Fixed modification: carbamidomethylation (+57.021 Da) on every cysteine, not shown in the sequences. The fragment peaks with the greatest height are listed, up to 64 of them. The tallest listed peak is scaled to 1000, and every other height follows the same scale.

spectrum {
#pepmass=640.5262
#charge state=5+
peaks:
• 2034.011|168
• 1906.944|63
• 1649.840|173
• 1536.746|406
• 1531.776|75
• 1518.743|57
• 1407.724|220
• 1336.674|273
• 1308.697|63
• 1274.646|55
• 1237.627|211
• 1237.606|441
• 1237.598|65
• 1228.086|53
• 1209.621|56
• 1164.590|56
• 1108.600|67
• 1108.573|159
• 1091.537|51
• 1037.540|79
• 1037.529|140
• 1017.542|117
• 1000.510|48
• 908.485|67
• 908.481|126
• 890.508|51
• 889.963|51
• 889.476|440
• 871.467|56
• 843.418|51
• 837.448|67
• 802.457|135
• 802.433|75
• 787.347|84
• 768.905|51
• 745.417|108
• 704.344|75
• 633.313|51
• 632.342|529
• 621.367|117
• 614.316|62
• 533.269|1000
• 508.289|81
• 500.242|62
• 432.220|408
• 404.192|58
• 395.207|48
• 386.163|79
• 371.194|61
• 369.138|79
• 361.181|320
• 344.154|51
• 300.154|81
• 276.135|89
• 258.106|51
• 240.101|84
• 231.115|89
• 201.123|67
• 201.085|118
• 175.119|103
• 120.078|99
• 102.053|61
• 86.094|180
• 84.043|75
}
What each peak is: 86.094 imm(L/I), 120.078 imm(F), 175.119 y1, 201.085 internal-EA, 201.123 internal-IS, 276.135 internal-QF, 300.154 internal-AEV, 344.154 y3-17, 361.181 y3, 371.194 internal-EIQ, 395.207 b3, 404.192 internal-QFQ, 432.220 y4, 508.289 b4, 533.269 y5, 621.367 b5, 632.342 y6, 745.417 y7, 802.433 y8, 837.448 b7, 871.467 y9-18, 889.476 y9, 908.485 b8, 1000.510 y10-17, 1017.542 y10, 1037.529 b9, 1091.537 b19^2, 1108.573 b10, 1164.590 y11, 1237.598 y23-17^2, 1237.606 b11, 1274.646 y12-18, 1336.674 b12, 1407.724 b13, 1518.743 b14-18, 1536.746 b14, 1649.840 b15, 1906.944 b17
Sequences that fit:
#1 KHEIISEAEAEVAEIQEQFQSGLVTAGER - secure
Calculated mass: 3197.5841 Da | Matched intensity: 76% | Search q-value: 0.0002

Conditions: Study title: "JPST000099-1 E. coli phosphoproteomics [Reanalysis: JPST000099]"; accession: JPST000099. Sample organism: Escherichia coli. The sample: extract: phosphopeptide enrichment. Peptides were generated by digestion with trypsin. The mass spectrometer used for acquisition was TripleTOF 5600.